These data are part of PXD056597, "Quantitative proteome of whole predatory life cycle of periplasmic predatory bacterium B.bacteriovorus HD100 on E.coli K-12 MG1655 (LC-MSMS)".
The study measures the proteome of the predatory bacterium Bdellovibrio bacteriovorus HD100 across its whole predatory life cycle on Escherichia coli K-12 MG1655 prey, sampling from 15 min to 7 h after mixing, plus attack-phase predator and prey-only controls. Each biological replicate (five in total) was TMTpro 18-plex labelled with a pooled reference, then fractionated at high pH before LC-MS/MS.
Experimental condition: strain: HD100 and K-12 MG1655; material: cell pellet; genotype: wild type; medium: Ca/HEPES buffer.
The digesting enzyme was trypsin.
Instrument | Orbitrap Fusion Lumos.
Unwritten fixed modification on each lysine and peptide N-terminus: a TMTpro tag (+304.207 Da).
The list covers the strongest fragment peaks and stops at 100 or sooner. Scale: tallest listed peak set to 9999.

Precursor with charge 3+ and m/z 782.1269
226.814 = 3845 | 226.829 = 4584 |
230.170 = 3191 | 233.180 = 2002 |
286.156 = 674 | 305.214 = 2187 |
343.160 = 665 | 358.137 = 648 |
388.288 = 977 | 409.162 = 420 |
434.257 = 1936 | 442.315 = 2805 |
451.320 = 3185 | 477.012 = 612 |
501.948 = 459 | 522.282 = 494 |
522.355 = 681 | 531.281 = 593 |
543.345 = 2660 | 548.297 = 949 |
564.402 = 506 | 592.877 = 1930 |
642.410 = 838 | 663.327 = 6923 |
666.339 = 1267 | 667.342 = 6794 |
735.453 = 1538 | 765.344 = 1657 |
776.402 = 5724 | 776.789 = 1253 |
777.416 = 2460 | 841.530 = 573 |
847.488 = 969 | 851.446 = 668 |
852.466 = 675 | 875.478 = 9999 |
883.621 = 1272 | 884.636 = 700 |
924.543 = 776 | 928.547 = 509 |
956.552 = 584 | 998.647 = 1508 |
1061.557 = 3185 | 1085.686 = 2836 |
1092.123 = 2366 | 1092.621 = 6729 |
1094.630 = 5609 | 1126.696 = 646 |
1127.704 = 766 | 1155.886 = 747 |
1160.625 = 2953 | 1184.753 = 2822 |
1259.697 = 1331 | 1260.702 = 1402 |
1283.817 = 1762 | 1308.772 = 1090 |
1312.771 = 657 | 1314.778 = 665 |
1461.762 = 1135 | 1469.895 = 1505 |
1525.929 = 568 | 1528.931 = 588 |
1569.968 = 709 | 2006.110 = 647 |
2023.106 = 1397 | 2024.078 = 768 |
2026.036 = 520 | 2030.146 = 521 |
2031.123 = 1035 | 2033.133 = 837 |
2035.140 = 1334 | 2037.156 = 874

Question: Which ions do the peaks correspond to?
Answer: 451.320 = y1 +K; 883.621 = y2 +K; 442.315 = y2^2; 998.647 = y3 +D; 1085.686 = y4 +S; 543.345 = y4^2; 1184.753 = y5 +V; 592.877 = y5^2; 1283.817 = y6 +V; 642.410 = y6^2; 1469.895 = y7 +W; 735.453 = y7^2; 841.530 = y9^2 +LV; 434.257 = b1 +E; 548.297 = b2 +N; 663.327 = b3 +D; 875.478 = b5 +LV; 1061.557 = b6 +W; 1160.625 = b7 +V; 1259.697 = b8 +V; 1461.762 = b10 +SD; 847.488 = a5; 286.156 = int VW; 343.160 = int NDL; 305.214 = tag ion; 1260.702 = b8+i

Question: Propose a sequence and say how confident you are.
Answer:
#1 ENDLVWVVSDKK - 99%

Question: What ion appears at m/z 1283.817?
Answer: m/z 1283.817 is labelled y6, which refers to the last 6 residues (VVSDKK), charge 1+.

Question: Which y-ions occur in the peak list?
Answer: y1, y2, y3, y4, y5, y6, y7 and y9.